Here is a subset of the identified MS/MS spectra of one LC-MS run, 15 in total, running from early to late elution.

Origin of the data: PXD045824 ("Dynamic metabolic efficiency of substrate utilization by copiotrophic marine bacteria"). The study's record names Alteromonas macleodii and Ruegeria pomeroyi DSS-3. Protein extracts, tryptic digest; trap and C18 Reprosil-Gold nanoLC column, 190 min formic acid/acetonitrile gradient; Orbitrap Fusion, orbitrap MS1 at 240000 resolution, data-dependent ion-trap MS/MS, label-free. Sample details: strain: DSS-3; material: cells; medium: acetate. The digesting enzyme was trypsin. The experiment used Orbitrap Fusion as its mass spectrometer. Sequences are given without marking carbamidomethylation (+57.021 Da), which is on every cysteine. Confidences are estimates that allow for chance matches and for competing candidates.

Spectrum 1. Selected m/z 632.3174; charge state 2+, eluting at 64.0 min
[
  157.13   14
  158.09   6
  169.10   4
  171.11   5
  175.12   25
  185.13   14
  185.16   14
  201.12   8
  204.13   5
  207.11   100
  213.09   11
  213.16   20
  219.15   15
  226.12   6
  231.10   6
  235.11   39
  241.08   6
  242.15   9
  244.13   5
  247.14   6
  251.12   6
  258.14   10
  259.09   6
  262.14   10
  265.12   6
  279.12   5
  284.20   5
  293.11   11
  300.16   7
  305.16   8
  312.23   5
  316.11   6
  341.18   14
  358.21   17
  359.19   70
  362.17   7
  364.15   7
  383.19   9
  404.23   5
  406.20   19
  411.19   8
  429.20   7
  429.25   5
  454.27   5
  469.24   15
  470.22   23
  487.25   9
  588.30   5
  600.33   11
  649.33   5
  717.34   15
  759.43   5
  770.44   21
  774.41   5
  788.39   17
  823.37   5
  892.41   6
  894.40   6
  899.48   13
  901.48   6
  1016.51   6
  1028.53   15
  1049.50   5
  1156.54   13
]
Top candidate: AYEEGLIQPDK isolated at M+1 [99%]
Formula: C56H87N13O20 | Cleavages seen: 7 of 10 | Taxon: Ruegeria pomeroyi | Stretches of unproven order: A1-Y2, G5-L6, D10-K11
Fragment assignments: a2+ (207.11); y3+ (359.19); b2+ (235.11); y4-NH3+ (470.22); y7+ (770.44); y9+ (1028.53); y4-H2O+ (469.24); y3-H2O+ (341.18); y8+ (899.48); y5+ (600.33); internal YE (293.11); internal PD (213.09); y2+ (262.14); y4+ (487.25); internal IQ (242.15); internal EEGL (429.20); b3+ (364.15); internal EGL (300.16); internal EEG (316.11); internal YE-CO (265.12); internal EE (259.09); internal EE-H2O (241.08); internal QP (226.12); internal EE-CO (231.10); internal GL (171.11); internal GLI (284.20); y2-H2O+ (244.13)

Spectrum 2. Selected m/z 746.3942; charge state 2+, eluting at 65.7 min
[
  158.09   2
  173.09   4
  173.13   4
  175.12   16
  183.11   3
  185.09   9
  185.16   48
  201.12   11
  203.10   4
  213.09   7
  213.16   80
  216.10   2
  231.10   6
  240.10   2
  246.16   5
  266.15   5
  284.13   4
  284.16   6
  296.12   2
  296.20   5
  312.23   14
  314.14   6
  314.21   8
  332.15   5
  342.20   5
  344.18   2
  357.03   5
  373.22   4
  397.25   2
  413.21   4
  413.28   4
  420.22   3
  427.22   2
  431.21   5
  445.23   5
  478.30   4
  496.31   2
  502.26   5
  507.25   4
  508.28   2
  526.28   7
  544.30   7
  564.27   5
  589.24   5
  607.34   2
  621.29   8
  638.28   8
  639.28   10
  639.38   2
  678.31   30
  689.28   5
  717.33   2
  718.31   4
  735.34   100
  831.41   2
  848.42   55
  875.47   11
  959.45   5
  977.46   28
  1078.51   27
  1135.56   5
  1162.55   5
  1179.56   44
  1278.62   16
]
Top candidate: VLVTTELGGGGSSSAR isolated at M+1 [99%]
Formula: C61H107N19O24 | Cleavages seen: 13 of 15 | Taxon: Ruegeria pomeroyi | Stretches of unproven order: V1-L2
Fragment assignments: y9+ (735.34); b2+ (213.16); y10+ (848.42); a2+ (185.16); y13+ (1179.56); y8+ (678.31); y11+ (977.46); y12+ (1078.51); y14+ (1278.62); y1+ (175.12); b3+ (312.23); internal VT (201.12); internal TT-H2O (185.09); y7+ (621.29); internal LVT (314.21); internal TE-H2O (213.09); internal TTE-H2O (314.14); internal TE (231.10); y11-H2O+ (959.45); y2+ (246.16); internal TTEL (445.23); y6+ (564.27); internal TTE (332.15); internal VTTE (431.21); internal LVT-H2O (296.20); internal TT (203.10); y9-NH3+ (718.31); y5+ (507.25); b4+ (413.28); internal VT-CO (173.13); y4+ (420.22); internal VT-H2O (183.11); internal TEL (344.18); y1-NH3+ (158.09); y9-H2O+ (717.33); b5-H2O+ (496.31)

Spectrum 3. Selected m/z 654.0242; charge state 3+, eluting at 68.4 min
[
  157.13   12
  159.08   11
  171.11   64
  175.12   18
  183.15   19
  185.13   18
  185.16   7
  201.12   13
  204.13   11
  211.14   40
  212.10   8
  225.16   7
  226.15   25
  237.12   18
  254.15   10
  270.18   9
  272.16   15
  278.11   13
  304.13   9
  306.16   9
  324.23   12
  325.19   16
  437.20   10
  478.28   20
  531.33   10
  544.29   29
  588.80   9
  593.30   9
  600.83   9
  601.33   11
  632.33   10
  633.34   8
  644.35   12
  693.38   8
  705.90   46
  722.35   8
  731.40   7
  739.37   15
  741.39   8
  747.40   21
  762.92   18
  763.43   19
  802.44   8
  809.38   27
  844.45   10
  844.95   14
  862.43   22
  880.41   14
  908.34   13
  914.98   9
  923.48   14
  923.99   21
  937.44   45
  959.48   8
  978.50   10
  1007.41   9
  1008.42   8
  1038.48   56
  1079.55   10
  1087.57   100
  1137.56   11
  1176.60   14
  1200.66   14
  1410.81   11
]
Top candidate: LGTYNPLLPKDSEERVK isolated at M+1 [99%]
Formula: C87H143N23O28 | Cleavages seen: 10 of 16 | Taxon: Ruegeria pomeroyi | Stretches of unproven order: P6-L7, P9-K10, S12-E13, E14-K17
Fragment assignments: y9+ (1087.57); b2+ (171.11); y12++ (705.90); y9++ (544.29); y7+ (862.43); y16++ iso1 (923.99); y6+ (747.40); y13++ iso1 (763.43); y13++ (762.92); internal NPL (325.19); b3+ (272.16); y16++ (923.48); y10+ (1200.66); y14++ iso1 (844.95); internal PLL (324.23); y10++ iso1 (601.33); y14++ (844.45); b3-H2O+ (254.15); y4+ (531.33); y16-NH3++ (914.98); y10++ (600.83); b7-H2O+ (741.39)

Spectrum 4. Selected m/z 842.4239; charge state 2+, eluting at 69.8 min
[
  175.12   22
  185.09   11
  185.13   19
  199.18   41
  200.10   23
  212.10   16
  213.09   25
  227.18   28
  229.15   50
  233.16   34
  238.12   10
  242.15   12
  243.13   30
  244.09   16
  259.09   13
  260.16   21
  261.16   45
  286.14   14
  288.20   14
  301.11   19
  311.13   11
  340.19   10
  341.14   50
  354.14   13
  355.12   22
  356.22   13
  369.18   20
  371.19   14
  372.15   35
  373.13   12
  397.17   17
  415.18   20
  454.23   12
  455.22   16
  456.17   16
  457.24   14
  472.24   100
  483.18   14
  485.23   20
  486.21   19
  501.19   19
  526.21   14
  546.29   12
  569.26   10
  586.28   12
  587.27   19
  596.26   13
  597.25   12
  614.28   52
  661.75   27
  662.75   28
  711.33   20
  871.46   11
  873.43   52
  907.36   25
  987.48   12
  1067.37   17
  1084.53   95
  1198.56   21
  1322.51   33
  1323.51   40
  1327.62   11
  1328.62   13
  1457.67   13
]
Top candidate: LLEENPNPTEEEIR isolated at M+1 [90%]
Formula: C71H115N19O28 | Cleavages seen: 9 of 13 | Taxon: Ruegeria pomeroyi | Stretches of unproven order: P8-E10
Fragment assignments: y9+ (1084.53); y7+ (873.43); internal ENP (341.14); a2+ (199.18); b2+ (227.18); internal EEN-H2O (355.12); y1+ (175.12); y10+ (1198.56); y8-H2O++ (485.23); y2+ (288.20); y11+ iso1 (1328.62); b3+ (356.22); internal EEN (373.13); y8+ (987.48); y4+ (546.29); y11+ (1327.62)

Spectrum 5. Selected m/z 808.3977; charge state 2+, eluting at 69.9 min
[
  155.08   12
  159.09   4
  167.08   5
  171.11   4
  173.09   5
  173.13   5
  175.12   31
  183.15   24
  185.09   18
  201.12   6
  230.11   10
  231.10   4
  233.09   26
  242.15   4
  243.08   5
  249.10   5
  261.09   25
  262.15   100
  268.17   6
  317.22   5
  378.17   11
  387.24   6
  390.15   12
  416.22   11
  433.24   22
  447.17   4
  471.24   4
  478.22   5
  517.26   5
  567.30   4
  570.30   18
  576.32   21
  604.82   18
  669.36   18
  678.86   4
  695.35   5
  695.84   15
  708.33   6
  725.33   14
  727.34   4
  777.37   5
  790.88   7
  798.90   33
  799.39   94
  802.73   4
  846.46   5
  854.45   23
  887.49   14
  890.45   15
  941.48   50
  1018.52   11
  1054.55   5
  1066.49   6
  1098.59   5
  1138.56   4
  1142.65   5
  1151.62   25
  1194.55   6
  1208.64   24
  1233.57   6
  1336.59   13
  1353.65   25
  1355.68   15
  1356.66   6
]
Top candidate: QPRPMDLVAETDSR isolated at M+1 [99%]
Formula: C66H111N21O24S | Cleavages seen: 7 of 13 | Taxon: Ruegeria pomeroyi | Stretches of unproven order: Q1-P2, P4-D6, V8-E10, T11-D12
Fragment assignments: y2+ (262.15); prec-NH3++ (799.39); prec-H2O++ (798.90); y1+ (175.12); b12+ (1353.65); y8+ (890.45); y12++ iso1 (695.84); b6+ (725.33); y11+ (1233.57); y4+ (478.22); y12++ (695.35); y7+ (777.37)

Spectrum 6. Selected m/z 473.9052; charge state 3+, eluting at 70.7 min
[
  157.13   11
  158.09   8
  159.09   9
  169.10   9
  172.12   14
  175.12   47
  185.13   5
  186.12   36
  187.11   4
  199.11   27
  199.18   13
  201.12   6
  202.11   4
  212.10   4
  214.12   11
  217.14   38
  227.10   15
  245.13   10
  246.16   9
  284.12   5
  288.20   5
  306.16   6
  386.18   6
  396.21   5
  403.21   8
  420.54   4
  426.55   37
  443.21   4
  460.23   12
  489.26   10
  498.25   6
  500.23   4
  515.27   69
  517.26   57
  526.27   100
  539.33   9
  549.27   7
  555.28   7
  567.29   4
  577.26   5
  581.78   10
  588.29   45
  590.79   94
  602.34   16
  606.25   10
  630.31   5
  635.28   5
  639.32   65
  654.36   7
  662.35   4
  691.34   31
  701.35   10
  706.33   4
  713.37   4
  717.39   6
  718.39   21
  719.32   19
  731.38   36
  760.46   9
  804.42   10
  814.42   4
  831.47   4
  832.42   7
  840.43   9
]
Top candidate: AAPEGTGIIAGGPMR with a sodium ion in place of a proton (+21.982 Da) (unlocalised) [90%]
Taxon: Ruegeria pomeroyi
Fragment assignments: y12++ (590.79); y13++ (639.32); y5+ (517.26); y1+ (175.12); y6+ (588.29); y13+++ (426.55); y4+ (460.23); internal IA-CO (157.13); b7+ (606.25); y12-H2O++ (581.78); a9+ (804.42); internal AP (169.10); y3+ (403.21); y1-NH3+ (158.09); b9+ (832.42); y3-NH3+ (386.18); y2+ (306.16); internal IA (185.13); internal PE(na)GTGI (577.26); y13-H2O++ (630.31); internal GGP (212.10); y3++ (202.11); y5-NH3+ (500.23); y4-NH3+ (443.21)

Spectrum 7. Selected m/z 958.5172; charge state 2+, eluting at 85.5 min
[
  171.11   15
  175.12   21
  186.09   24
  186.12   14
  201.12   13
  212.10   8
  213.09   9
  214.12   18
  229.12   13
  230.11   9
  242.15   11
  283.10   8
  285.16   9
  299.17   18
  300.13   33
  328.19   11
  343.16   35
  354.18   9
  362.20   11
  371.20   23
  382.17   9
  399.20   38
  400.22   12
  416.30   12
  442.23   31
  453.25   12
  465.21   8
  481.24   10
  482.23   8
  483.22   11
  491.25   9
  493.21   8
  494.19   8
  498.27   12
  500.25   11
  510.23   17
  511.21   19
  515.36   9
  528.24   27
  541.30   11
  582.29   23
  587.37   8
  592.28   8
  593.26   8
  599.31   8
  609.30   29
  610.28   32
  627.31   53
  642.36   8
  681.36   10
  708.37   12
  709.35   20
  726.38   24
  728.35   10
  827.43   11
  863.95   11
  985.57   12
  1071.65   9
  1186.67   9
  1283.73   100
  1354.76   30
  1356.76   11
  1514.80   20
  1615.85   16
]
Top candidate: AVQTCAPDETLNVVLKR isolated at M+2 [99%]
Formula: C81H140N24O27S | Cleavages seen: 10 of 16 | Taxon: Ruegeria pomeroyi | Stretches of unproven order: A1-V2, E9-V13, L15-K16
Fragment assignments: y11+ (1283.73); y12+ (1354.76); y1+ (175.12); y13+ (1514.80); b3+ (299.17); y14+ (1615.85); b2+ (171.11); y3+ (416.30); b4+ (400.22); y15-NH3++ (863.95); y9+ (1071.65); y4+ (515.36); y10+ (1186.67); y11++ (642.36)

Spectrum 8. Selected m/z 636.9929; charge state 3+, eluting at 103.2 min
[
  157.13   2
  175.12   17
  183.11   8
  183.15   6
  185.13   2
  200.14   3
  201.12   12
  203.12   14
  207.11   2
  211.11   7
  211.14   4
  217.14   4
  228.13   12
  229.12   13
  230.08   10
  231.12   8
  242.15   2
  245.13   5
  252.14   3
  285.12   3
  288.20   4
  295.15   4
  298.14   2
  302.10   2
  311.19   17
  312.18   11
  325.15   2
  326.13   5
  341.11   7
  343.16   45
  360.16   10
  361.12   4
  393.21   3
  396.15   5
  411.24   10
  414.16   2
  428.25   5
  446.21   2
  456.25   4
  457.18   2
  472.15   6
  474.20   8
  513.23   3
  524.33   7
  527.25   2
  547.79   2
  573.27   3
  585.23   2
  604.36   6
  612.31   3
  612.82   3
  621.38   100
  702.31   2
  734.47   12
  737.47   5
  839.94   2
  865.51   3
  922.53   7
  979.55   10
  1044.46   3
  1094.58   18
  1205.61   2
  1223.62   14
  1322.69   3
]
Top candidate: LNDIMVEN(deam)GGMIPLVHR [99%]
Formula: C82H137N23O25S2 | Precursor error: -1.5 ppm | Cleavages seen: 14 of 16 | Taxon: Ruegeria pomeroyi | Stretches of unproven order: L1-N2, L14-V15
Fragment assignments: y5+ (621.38); b3+ (343.16); y10+ (1094.58); y1+ (175.12); y5++ (311.19); y11+ (1223.62); internal MV-CO (203.12); internal DI (229.12); b2+ (228.13); internal DI-CO (201.12); y6+ (734.47); y2+ (312.18); internal ND (230.08); y9+ (979.55); internal DIM (360.16); internal MV (231.12); internal NDIM (474.20); y4+ (524.33); y8+ (922.53); b2-NH3+ (211.11); y5-NH3+ (604.36); internal IP-CO (183.15); b3-NH3+ (326.13); internal IM (245.13); a4+ (428.25); internal IP (211.14); internal IM-CO (217.14); internal N(deam)GGM (361.12); y2-NH3+ (295.15); b4+ (456.25); y7+ (865.51); a2+ (200.14); y12+ (1322.69); b10+ (1044.46); y11++ iso1 (612.82); y11++ (612.31); b3-H2O+ (325.15); internal EN(deam)G (302.10); y11-H2O+ (1205.61); y10++ (547.79)

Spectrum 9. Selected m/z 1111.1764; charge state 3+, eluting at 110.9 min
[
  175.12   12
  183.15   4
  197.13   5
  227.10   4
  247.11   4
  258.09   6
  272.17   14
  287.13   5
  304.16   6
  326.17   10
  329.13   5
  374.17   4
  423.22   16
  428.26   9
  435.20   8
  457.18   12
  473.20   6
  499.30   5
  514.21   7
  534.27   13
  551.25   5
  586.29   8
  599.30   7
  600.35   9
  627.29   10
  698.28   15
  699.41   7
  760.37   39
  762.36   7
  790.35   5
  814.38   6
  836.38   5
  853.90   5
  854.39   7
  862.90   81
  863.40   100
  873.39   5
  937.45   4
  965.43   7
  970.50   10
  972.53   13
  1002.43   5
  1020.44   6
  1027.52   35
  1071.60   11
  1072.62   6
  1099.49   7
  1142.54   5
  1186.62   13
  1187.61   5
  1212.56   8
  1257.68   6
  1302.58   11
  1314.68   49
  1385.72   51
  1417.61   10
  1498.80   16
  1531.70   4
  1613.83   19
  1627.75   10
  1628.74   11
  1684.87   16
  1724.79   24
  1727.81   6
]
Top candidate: ITNGAEPCAQGIYTEPPLDCDGPLPEVMER isolated at M+2 [99%]
Formula: C141H221N37O50S3 | Cleavages seen: 14 of 29 | Taxon: Ruegeria pomeroyi | Stretches of unproven order: I1-G11, Y13-E15, P17-L18, P23-L24, P25-E26
Fragment assignments: y15++ iso1 (863.40); y15++ (862.90); y6+ (760.37); y9+ (1027.52); y15+ (1724.79); internal PPLD (423.22); internal PPLDCD (698.28); y4+ (534.27); y1+ (175.12); internal PCAQ (457.18); y11+ (1302.58); y14+ iso1 (1628.74); y8+ (970.50); internal PCAQGI (627.29); internal PLD (326.17); y12+ (1417.61); y14+ (1627.75); y3+ (435.20); b12+ (1212.56); b11+ (1099.49); y15-NH3++ (854.39); internal PCAQG (514.21); y2+ (304.16); y14++ (814.38); y10+ (1142.54); y15-H2O++ (853.90); internal PCA (329.13); b2-H2O+ (197.13); y2-NH3+ (287.13)

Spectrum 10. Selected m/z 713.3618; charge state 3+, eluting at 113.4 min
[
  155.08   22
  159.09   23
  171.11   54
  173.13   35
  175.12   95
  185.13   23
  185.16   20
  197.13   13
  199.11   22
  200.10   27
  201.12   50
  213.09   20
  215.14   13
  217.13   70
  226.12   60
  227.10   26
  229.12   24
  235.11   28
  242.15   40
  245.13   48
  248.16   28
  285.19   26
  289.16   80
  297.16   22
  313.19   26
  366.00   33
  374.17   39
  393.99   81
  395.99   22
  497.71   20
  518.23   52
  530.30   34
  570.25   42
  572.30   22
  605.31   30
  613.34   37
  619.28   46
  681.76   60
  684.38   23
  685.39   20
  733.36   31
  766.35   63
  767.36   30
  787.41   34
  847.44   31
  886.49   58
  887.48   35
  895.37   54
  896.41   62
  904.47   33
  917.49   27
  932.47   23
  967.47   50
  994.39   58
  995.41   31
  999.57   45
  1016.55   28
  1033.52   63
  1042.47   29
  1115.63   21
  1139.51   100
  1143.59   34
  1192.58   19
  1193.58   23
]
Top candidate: VAAFLQEANPQAYQAMLDR isolated at M+2 [90%]
Formula: C94H146N26O29S | Cleavages seen: 7 of 18 | Taxon: Ruegeria pomeroyi | Stretches of unproven order: V1-A2, F4-N9, P10-Q11, A12-Y13, A15-D18
Fragment assignments: y1+ (175.12); b2+ (171.11); y8+ (967.47); b3+ (242.15); b6-NH3+ (613.34); y6+ (733.36); y5+ (605.31); y10+ iso1 (1193.58); y10+ (1192.58)

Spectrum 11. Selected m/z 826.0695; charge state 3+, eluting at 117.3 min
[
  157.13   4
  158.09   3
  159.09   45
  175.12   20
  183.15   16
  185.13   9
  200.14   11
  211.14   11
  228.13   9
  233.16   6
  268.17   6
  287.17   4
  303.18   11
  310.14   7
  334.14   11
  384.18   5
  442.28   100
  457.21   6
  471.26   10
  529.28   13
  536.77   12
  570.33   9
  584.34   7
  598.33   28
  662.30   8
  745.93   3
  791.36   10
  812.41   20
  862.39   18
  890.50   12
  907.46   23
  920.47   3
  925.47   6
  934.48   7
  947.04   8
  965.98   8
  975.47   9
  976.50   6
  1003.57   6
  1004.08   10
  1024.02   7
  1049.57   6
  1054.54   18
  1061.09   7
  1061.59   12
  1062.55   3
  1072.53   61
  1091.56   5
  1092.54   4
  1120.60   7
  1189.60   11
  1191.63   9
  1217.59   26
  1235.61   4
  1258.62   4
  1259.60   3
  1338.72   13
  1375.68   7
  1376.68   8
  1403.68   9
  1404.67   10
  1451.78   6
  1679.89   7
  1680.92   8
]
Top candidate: RAEAGLPPDFYWPLAEETEQR isolated at M+1 [99%]
Formula: C112H163N29O35 | Cleavages seen: 11 of 20 | Taxon: Ruegeria pomeroyi | Stretches of unproven order: R1-L6, P7-D9, E17-E19
Fragment assignments: y9+ (1072.53); imm. W (159.09); b6+ (598.33); b11+ (1217.59); b9+ (907.46); y1+ (175.12); b10+ (1054.54); y7+ (862.39); internal LP-CO (183.15); y9++ (536.77); internal LP (211.14); y2+ (303.18); a11+ (1189.60); b12+ iso1 (1404.67); y6+ (791.36); a6+ (570.33); y8+ (975.47); b12+ (1403.68); internal LA (185.13); y5+ (662.30); a12+ iso1 (1376.68); a12+ (1375.68); internal PPD (310.14); internal PPDF (457.21); internal GLP (268.17); internal LA-CO (157.13); y10+ (1258.62); y1-NH3+ (158.09)

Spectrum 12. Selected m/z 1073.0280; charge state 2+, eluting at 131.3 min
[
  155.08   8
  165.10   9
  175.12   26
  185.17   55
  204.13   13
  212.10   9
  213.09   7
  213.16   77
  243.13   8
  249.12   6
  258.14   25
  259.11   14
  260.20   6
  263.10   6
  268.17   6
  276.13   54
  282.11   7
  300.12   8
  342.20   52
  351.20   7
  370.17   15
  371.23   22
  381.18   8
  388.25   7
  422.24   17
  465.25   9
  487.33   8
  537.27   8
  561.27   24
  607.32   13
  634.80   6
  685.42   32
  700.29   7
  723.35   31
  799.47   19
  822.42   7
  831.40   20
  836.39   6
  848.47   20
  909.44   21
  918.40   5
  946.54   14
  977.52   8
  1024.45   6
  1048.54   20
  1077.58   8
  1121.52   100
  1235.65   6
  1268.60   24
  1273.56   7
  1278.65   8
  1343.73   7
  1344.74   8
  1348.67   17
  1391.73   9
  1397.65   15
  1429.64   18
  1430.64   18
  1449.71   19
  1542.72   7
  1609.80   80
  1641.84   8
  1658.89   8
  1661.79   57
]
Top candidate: LSGGPAPDTGGWAEGLAGFLDR isolated at M+1 [90%]
Formula: C95H142N26O31 | Cleavages seen: 9 of 21 | Taxon: Ruegeria pomeroyi | Stretches of unproven order: L1-G3, G4-A6, P7-D8, G10-W12, G15-A17, G18-D21
Fragment assignments: y16+ (1661.79); y1+ (175.12); b3+ (258.14); y8+ (848.47); y16++ (831.40); y10+ (1048.54); y14+ (1449.71); y13+ (1348.67); y5+ (607.32); b6-H2O+ (465.25); y9+ (977.52)
Another precursor seems to contribute: FQVESYLNSMFNPTVQLK/2 at m/z 1073.04, with y2+ (260.20); b2+ (276.13); y3+ (388.25); y4+ (487.33); y6+ (685.42); y7+ (799.47); y8+ (946.54); y9+ (1077.58); y11+ (1278.65); y12+ (1391.73); y14+ (1641.84)

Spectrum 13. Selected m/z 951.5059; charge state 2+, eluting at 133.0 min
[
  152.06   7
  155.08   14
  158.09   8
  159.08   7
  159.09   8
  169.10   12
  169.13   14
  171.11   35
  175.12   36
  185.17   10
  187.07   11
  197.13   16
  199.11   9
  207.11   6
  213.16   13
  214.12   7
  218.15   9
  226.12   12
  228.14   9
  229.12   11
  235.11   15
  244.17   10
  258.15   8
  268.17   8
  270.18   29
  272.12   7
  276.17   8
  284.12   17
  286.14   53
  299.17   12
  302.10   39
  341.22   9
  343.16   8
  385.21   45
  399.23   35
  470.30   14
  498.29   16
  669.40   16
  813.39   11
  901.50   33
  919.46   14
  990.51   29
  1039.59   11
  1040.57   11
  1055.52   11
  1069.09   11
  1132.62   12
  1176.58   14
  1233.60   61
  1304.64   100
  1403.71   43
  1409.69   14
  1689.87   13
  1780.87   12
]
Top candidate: LVDGLVAGWAEMGLGSVAR isolated at M+1 [99%]
Formula: C84H137N23O25S | Cleavages seen: 9 of 18 | Taxon: Ruegeria pomeroyi | Stretches of unproven order: L1-V2, D3-G4, E11-A18
Fragment assignments: y13+ (1304.64); y12+ (1233.60); internal DGL (286.14); b4+ (385.21); y14+ (1403.71); y1+ (175.12); y10+ (990.51); internal GLV (270.18); b5+ (498.29); y9+ (919.46); y11+ (1176.58); b2+ (213.16); a2+ (185.17); internal VAG (228.14); internal GLVA (341.22); y1-NH3+ (158.09); internal LGS (258.15); imm. W (159.09); internal VDG (272.12)

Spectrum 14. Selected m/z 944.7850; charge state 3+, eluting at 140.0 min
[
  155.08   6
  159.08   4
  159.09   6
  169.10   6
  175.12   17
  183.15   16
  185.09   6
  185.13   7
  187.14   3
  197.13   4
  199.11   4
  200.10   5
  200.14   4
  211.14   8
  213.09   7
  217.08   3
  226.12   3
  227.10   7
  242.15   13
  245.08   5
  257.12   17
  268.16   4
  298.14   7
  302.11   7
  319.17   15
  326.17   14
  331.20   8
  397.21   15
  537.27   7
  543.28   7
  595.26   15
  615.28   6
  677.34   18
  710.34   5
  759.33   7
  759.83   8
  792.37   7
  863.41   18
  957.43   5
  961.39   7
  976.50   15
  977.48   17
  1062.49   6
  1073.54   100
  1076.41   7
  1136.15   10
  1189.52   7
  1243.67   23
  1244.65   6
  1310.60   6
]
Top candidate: SPIDMACWDIAGQAAGLPIADLMGGGSR isolated at M+2 [90%]
Formula: C120H192N34O39S3 | Cleavages seen: 13 of 27 | Taxon: Ruegeria pomeroyi | Stretches of unproven order: S1-P2, I3-A6, C7-W8, A11-A15, G16-L17, L22-G25, G26-S27
Fragment assignments: y11+ (1073.54); y13+ (1243.67); y9+ (863.41); y7+ (677.34); y1+ (175.12); internal AGQ (257.12); internal PI-CO (183.15); y3+ (319.17); internal PIAD (397.21); y10+ (976.50); internal PID (326.17); internal IAG (242.15); internal PI (211.14); b9+ (1076.41); internal WD (302.11); internal IA (185.13); y11++ (537.27); b10+ (1189.52); b8+ (961.39); y8+ (792.37); b6+ (615.28); b2+ (185.09); imm. W (159.09); internal QA (200.10); internal GLP (268.16)

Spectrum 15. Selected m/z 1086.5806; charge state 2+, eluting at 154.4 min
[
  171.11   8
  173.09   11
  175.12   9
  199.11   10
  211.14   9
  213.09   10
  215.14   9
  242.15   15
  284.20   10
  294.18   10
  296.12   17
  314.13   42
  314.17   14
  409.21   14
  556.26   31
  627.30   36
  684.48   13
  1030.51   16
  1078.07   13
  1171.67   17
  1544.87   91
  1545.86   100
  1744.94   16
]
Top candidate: DPTLEAPLYEAATDLLVALR isolated at M+1 [90%]
Formula: C98H159N23O32 | Cleavages seen: 8 of 19 | Taxon: Ruegeria pomeroyi | Stretches of unproven order: D1-P2, P7-Y9, E10-D14, L15-L19
Fragment assignments: y14+ (1544.87); b3+ (314.13); b6+ (627.30); b5+ (556.26); b3-H2O+ (296.12); y11+ (1171.67); y16+ (1744.94); b4-H2O+ (409.21); internal LEA (314.17); y6+ (684.48); internal AT (173.09); internal PT (199.11); b2+ (213.09); internal LVA (284.20); y1+ (175.12); internal TL (215.14); internal PL (211.14); internal VA (171.11)